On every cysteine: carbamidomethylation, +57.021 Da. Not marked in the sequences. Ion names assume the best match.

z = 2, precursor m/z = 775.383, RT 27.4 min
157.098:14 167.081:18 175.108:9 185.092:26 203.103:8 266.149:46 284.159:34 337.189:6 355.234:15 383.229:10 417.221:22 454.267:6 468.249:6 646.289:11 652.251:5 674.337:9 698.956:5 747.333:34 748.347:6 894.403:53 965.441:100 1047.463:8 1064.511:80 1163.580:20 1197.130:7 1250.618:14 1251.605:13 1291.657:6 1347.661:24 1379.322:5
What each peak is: 417.221 is y3+ +NQR; 646.289 is y5+ +ND; 747.333 is y6+ +T; 894.403 is y7+ +F; 965.441 is y8+ +A; 1064.511 is y9+ +V; 1163.580 is y10+ +V; 1250.618 is y11+ +S; 1347.661 is y12+ +P; 674.337 is y12++; 203.103 is b2+ +TT; 185.092 is b2-H2O+; 468.249 is b5-H2O+; 175.108 is a2+; 266.149 is internal-PSV-H2O; 284.159 is internal-PSV; 383.229 is internal-PSVV; 454.267 is internal-PSVVA
Best candidate: TTPSVVAFTNDNQR - secure
Modified residues: none | Formula: C65H104N20O24 | Calculated mass: 1548.7532 Da | Matched intensity: 82% | Bond coverage: 9 of 13 | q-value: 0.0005 | Measured neutral mass: 1548.751 Da

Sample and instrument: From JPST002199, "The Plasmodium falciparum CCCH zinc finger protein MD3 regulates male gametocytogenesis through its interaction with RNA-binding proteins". Digestion protease: trypsin. Dissociation method: HCD.